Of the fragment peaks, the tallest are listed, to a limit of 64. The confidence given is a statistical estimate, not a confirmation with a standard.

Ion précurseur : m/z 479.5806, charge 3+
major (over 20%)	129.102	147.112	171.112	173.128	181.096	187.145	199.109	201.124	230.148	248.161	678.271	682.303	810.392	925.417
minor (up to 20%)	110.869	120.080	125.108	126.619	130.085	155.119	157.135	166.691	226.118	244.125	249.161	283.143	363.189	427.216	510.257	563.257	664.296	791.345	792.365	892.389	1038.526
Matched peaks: 147.112 (y1 +K), 248.161 (y2 +T), 363.189 (y3 +D), 510.257 (y4 +F), 682.303 (y6 +GD), 810.392 (y7 +K), 925.417 (y8 +D), 1038.526 (y9 +I), 201.124 (b2 +LS), 129.102 (y1-18), 130.085 (y1-17), 230.148 (y2-18), 664.296 (y6-18), 173.128 (a2), 171.112 (internal-PT-28), 181.096 (internal-PT-18), 199.109 (internal-PT), 427.216 (internal-PTID), 120.080 (F immonium)
Putative peptide: LSPTIDKGDFDTK
Assignment confidence: near certain
PTMs: none; Molecular formula: C63H101N15O23; Calculated mass: 1435.7195 Da; Precursor mass error: +0.3 ppm; Backbone bonds with an ion: 9 of 12; Residues the ladder does not order: L1-S2, P3-T4, G8-D9

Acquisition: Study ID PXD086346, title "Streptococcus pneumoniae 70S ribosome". Sample from Streptococcus pneumoniae TIGR4. The study checks for ribosomal protein bL27 and its N-terminal processing in purified 70S ribosomes of Streptococcus pneumoniae. Ribosomes from wild-type TIGR4 are compared with those from a TIGR4 mutant lacking the Prp protease, one run each. Experimental condition: strain: TIGR4; material: purified 70S ribosome; extract: in-gel trypsin digest, three gel slices. Cleaved with trypsin. The measurements were made on Q Exactive HF.